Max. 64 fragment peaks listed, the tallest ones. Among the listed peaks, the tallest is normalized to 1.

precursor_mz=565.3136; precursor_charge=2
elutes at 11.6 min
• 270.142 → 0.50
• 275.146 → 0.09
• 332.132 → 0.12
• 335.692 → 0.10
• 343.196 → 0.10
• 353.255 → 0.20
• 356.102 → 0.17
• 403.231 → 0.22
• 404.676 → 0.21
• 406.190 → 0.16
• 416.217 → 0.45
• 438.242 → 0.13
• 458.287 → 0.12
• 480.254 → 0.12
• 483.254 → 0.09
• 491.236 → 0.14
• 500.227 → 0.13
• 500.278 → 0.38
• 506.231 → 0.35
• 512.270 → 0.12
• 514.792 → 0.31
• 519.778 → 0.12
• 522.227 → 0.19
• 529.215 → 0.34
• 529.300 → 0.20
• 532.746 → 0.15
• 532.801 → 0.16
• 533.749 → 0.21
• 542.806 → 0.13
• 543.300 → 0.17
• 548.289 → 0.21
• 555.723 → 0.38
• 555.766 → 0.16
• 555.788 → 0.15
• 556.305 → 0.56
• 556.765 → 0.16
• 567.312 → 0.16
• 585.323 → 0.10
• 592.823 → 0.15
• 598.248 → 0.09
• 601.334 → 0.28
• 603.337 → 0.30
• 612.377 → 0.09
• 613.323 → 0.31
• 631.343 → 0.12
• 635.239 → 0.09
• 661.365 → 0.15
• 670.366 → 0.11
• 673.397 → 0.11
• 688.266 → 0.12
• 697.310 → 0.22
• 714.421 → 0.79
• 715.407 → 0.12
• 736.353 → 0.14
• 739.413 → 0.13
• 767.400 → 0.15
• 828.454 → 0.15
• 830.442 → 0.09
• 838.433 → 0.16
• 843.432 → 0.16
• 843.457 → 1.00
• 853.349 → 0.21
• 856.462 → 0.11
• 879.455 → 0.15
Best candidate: [Carbamidomethyl]-TKELTPEVR - 50%; TK[Carbamidomethyl]ELTPEVR - 20%
These differ only in where the modification sits.
Annotated peaks for the leading candidate: b2-NH3 = 270.142; y3 = 403.231; b3 = 416.217; y4-NH3 = 483.254; y4 = 500.278; b4-NH3 = 512.270; b4 = 529.300; parent-H2O²⁺ = 556.305; y5 = 601.334; b5-NH3 = 613.323; y6 = 714.421; b7-H2O = 838.433; y7 = 843.457

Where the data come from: The sample was obtained from Bos taurus. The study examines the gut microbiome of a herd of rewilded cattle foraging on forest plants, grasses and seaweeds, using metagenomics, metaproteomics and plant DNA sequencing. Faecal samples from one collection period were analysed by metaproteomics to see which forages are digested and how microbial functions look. Protease: trypsin. The experiment used timsTOF Pro as its mass spectrometer.